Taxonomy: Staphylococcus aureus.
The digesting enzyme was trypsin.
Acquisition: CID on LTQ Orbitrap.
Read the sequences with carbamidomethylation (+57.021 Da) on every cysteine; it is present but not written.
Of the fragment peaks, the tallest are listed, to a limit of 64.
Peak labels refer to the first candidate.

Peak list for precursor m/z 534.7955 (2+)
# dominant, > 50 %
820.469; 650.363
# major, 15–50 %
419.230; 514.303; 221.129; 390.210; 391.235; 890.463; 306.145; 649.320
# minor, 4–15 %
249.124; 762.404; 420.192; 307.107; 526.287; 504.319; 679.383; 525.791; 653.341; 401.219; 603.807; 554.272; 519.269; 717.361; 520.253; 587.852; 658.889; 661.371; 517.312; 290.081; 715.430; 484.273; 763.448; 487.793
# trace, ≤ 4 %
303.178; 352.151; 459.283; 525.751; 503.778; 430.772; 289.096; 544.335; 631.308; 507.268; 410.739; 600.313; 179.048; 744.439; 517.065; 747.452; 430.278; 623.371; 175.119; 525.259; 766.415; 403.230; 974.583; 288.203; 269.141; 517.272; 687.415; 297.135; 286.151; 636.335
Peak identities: 175.119 [y1 +R], 303.178 [y2 +Q], 390.210 [y3 +S], 269.141 [y4++ +F], 650.363 [y5 +I], 763.448 [y6 +L], 820.469 [y7 +G], 410.739 [y7++], 484.273 [y8++ +F], 249.124 [b2 +TF], 306.145 [b3 +G], 419.230 [b4 +L], 679.383 [b6 +IF], 766.415 [b7 +S], 286.151 [y2-NH3], 519.269 [y4-H2O], 520.253 [y4-NH3], 401.219 [b4-H2O], 514.303 [b5-H2O], 661.371 [b6-H2O], 221.129 [a2], 391.235 [a4], 525.791 [precursor-H2O++], 526.287 [precursor-NH3++]
Match: TFGLIFSQR [very high]
Modified residues: none; Elemental formula: C50H77N13O13; Precursor error: +0.1 ppm; Matched intensity: 66%; Bonds covered: 8 of 8; Taxon: Staphylococcus aureus